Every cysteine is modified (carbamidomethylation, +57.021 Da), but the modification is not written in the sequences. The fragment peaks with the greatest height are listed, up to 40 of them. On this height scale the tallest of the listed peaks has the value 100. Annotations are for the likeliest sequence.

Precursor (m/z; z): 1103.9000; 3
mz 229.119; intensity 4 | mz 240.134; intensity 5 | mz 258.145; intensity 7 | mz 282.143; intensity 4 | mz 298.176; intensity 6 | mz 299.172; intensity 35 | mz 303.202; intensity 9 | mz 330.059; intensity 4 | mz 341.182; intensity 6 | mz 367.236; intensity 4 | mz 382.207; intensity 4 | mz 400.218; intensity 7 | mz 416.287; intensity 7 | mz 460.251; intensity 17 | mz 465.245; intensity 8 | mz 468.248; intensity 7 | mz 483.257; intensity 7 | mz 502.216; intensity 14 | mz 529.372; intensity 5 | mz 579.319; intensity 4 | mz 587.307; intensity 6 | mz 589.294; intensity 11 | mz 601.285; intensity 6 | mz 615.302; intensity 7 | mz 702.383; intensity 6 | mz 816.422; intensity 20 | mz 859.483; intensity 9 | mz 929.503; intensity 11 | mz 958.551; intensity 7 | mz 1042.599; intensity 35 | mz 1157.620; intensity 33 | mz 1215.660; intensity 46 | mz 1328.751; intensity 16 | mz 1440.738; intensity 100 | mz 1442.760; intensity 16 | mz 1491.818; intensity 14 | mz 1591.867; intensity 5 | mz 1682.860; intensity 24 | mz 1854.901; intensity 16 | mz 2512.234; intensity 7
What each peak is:
ion	m/z
internal-DL	229.119
internal-SLG-H2O	240.134
internal-SLG	258.145
b3-NH3	282.143
b3	299.172
b4-H2O	382.207
b4	400.218
y4	460.251
b5-H2O	483.257
y10²⁺	579.319
y5	589.294
y6	702.383
y7	816.422
y8	929.503
y9	1042.599
y10	1157.620
y13	1440.738
y15	1682.860
y17	1854.901
y23	2512.234
Call: NALTTLALAQEESLGDNKPADDLLNLEGLDR
Match probability: 90%
Modifications: none
Molecular formula: C140H233N39O53
Calculated monoisotopic mass: 3308.6736 Da
Share of listed intensity explained: 64%
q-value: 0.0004

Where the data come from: Runs appear to be phosphoproteomic analyses (HAMMOC phosphopeptide enrichment) of Klebsiella pneumoniae and a magA-related sample. Protease for the digest: trypsin.